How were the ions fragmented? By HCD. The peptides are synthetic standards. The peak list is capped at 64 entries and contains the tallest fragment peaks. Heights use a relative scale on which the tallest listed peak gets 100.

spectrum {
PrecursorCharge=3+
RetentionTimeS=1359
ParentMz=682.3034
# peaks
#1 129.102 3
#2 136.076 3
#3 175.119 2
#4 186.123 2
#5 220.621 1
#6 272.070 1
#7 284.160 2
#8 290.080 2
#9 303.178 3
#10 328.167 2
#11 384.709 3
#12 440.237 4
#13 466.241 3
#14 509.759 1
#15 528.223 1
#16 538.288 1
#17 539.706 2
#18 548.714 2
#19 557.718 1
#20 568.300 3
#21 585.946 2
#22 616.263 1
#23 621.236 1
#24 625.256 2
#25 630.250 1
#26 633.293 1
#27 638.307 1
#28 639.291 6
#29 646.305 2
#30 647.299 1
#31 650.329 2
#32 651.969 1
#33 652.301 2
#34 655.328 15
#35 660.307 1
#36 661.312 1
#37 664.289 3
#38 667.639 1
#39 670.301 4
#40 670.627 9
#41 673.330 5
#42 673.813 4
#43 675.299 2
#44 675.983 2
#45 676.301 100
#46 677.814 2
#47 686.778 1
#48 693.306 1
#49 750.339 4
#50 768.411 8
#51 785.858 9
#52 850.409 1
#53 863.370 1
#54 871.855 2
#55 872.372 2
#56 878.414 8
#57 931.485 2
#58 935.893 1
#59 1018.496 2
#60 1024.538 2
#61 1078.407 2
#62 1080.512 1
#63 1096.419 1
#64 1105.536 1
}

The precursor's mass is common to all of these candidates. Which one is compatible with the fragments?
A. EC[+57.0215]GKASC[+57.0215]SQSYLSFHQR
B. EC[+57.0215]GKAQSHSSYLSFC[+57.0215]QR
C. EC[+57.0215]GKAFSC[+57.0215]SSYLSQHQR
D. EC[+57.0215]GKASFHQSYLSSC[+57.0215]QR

C (EC[+57.0215]GKAFSC[+57.0215]SSYLSQHQR). Ion matches (b and y): 10 for A, 8 for B, 21 for C and 9 for D.

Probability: 99%
Marked peaks: y1 at 175.119 | y2 at 303.178 | y3 at 440.237 | y3 2+ at 220.621 | y4 at 568.300 | y5 at 655.328 | y5 2+ at 328.167 | y6 at 768.411 | y6 2+ at 384.709 | y7 2+ at 466.241 | y8 at 1018.496 | y8 2+ at 509.759 | y9 at 1105.536 | y10 2+ at 633.293 | y12 2+ at 750.339 | y13 2+ at 785.858 | y15 2+ at 878.414 | y15 3+ at 585.946 | y16 3+ at 639.291 | b2 at 290.080 | b6 at 693.306 | b10 2+ at 557.718 | b16 2+ at 935.893 | y5-NH3 at 638.307 | b2-H2O at 272.070 | b5-H2O at 528.223 | b6-H2O at 675.299 | b10-H2O at 1096.419 | b10-H2O 2+ at 548.714 | b11-H2O 2+ at 630.250 | precursor-H2O 3+ at 676.301 | int GK at 186.123 | Imm-Y at 136.076